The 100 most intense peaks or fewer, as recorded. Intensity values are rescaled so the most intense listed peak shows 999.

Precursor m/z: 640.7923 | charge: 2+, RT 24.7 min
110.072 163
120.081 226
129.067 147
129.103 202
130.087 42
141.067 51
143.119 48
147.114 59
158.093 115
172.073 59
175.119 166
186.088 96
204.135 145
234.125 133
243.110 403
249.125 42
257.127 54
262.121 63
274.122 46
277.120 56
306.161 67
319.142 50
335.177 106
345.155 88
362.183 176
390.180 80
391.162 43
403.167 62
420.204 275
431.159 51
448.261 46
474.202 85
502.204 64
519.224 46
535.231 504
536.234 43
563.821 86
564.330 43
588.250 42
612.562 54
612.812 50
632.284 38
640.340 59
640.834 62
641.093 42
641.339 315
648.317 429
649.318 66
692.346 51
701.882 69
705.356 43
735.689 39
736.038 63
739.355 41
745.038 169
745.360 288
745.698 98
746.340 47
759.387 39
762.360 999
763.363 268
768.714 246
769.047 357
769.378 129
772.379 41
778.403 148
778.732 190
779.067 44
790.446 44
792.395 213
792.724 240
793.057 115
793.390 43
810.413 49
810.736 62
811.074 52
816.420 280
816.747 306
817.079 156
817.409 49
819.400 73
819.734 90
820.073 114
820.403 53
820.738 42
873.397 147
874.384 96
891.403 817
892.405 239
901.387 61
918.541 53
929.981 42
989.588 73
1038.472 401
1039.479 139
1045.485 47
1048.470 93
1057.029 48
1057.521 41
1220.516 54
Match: AGNFENLDNMR [near certain]
Mods: none | Theoretical neutral mass: 1279.5615 Da | Bond coverage: 9 of 10 | Neutral mass: 1279.570 Da | Order taken from the database: A1-G2
Fragment annotation:
762.360: y(6)
891.403: y(7)
535.231: y(4)
648.317: y(5)
243.110: b(3)
1038.472: y(8)
420.204: y(3)
763.363: y(6) M+1
892.405: y(7) M+1
120.081: F immonium
362.183: a(4)
175.119: y(1)
873.397: y(7)-H2O
129.067: b(2)
1039.479: y(8) M+1
234.125: int NF-CO
158.093: y(1)-NH3
874.384: y(7)-NH3
474.202: int LDNM
390.180: b(4)
306.161: y(2)
649.318: y(5) M+1
262.121: int NF
172.073: int GN
277.120: int FE
319.142: int GNF
519.224: b(5)
391.162: int NFE
536.234: y(4) M+1
249.125: int FE-CO
632.284: precursor-NH3++

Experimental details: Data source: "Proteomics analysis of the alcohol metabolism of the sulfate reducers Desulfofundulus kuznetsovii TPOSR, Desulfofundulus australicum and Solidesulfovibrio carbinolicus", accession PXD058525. Conditions of this sample: material: cells; genotype: wild type; treatment: electron donor: methanol; dose: 20 mM; medium: sulfate basal medium with cobalt and vitamin B12; time: mid-exponential phase. Protease used: trypsin. Data were collected with HCD fragmentation on Orbitrap Exploris 480.